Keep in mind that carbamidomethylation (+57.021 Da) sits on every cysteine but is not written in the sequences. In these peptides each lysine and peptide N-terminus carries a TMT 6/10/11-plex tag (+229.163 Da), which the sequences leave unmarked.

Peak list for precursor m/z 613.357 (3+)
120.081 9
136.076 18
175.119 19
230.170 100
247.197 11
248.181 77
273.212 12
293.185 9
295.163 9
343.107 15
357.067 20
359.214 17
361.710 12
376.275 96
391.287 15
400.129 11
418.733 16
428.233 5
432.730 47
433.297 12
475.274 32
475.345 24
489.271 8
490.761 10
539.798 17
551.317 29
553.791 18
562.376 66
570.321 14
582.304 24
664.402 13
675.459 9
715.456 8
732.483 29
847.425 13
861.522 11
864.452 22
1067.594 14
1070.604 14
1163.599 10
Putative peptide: RSNYNLEGISVK
Confidence: 99%
Modified residues: only the fixed ones
Chemical formula: C75[13C]8H138N20[15N]2O24
Protein: Echinoderm microtubule-associated protein-like 3 (EML3, Q32P44)
Annotated peaks: immonium Y = 136.08 | whole tag = 230.17 | y1 = 376.28 | b5(2+) = 432.73 | y2 = 475.35 | b6(2+) = 489.27 | b7(2+) = 553.79 | y3 = 562.38 | b3-NH3 = 570.32 | b8(2+) = 582.30 | y4 = 675.46 | y5-NH3 = 715.46 | y5 = 732.48 | b5-NH3 = 847.43 | y6 = 861.52 | b5 = 864.45 | b8 = 1163.60

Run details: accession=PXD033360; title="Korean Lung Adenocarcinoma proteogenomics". Organism(s): Homo sapiens. Sample conditions: material: lung tissue; clinical group: never-smoker lung adenocarcinoma without EGFR or ALK alteration; extract: tryptic peptides, high-pH reversed-phase fraction, global proteome; fraction: 2. Digestion: trypsin. Spectra were recorded on Q Exactive using HCD fragmentation.